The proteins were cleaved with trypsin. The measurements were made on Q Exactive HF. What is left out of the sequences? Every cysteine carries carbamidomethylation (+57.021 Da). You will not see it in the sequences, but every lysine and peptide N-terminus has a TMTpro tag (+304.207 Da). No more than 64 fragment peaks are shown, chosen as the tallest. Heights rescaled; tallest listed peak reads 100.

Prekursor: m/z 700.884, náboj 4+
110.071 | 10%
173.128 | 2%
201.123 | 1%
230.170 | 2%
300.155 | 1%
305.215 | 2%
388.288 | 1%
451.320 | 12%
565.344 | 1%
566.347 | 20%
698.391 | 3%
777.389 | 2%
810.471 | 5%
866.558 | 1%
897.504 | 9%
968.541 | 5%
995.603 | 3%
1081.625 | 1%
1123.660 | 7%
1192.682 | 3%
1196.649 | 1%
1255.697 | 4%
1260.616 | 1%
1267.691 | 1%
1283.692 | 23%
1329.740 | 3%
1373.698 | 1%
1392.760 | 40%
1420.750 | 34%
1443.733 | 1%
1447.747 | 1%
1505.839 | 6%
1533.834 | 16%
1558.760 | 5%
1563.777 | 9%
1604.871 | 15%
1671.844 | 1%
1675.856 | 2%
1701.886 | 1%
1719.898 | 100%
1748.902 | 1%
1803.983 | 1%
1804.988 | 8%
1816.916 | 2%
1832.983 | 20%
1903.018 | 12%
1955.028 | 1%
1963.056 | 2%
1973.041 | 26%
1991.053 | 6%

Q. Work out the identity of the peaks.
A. y1 at 451.320, y2 at 566.347, y4 at 810.471, y5 at 897.504, y6 at 968.541, y7 at 1081.625, y8 at 1196.649, y9 at 1267.691, b2 at 866.558, b3 at 995.603, b4 at 1123.660, b5 at 1283.692, b6 at 1420.750, b7 at 1533.834, b8 at 1604.871, b9 at 1719.898, b10 at 1832.983, b12 at 1991.053, b9-H2O at 1701.886, b12-H2O at 1973.041, a5 at 1255.697, a6 at 1392.760, a7 at 1505.839, a10 at 1804.988, a12 at 1963.056, internal SL-CO at 173.128, internal SL at 201.123, internal LAD at 300.155, imm. H at 110.071, cleaved tag at 305.215

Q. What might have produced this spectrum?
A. EKEQCHLADLASLMDK (prob. 99%)

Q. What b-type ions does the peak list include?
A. b2, b3, b4, b5, b6, b7, b8, b9, b10 and b12.